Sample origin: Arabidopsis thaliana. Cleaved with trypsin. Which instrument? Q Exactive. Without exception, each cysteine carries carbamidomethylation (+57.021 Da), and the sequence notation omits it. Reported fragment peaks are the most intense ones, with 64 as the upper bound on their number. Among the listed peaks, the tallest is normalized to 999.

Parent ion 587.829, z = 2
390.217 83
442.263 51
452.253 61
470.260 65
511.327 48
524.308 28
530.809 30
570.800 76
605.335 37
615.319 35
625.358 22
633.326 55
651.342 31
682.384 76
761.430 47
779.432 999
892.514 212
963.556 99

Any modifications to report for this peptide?
No, none.

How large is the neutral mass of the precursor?
1173.643 Da, found by subtracting 1.00728 from the m/z and multiplying the difference by 2.

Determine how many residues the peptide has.
It contains 11 residues.

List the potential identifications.
#1 NPALPGTTLYK | very high, 99%

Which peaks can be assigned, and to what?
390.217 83 y7 2+
442.263 51 unknown
452.253 61 unknown
470.260 65 int. PGTTL
511.327 48 unknown
524.308 28 y4
530.809 30 y10 2+
570.800 76 unknown
605.335 37 unknown
615.319 35 unknown
625.358 22 y5
633.326 55 b7-H2O
651.342 31 b7
682.384 76 y6
761.430 47 y7-H2O
779.432 999 y7
892.514 212 y8
963.556 99 y9